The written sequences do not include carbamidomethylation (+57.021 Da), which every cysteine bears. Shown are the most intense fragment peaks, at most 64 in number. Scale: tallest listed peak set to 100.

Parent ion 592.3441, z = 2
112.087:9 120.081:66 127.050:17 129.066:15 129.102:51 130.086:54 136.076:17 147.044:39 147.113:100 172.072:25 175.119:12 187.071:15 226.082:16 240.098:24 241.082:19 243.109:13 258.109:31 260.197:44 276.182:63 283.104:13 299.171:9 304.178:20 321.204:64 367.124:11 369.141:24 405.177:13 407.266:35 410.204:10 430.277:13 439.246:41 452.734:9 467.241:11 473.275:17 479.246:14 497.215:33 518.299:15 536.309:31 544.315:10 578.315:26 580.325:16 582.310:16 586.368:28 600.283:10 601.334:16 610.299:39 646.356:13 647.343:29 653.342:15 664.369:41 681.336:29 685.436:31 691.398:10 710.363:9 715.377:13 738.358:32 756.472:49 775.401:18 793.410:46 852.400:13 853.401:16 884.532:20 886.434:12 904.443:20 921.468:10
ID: EGLQAVK(fo)LAAR
Confidence: low
Close rivals: -
Measured neutral mass: 1182.674 Da
Matched peaks:
imm. R-NH3 112.087
y1 175.119
b2 187.071
b4-H2O 410.204
y4 430.277
y5 586.368
y6 685.436
y7 756.472
y8 884.532

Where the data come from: Experimental condition: organism: Glycine max; material: soybean protein isolate; extract: alkaline extraction, acid precipitation, soluble at pH 7.2, ultrafiltration 3 kDa. The sample was digested using trypsin. Which instrument and fragmentation? Orbitrap Exploris 480 and HCD.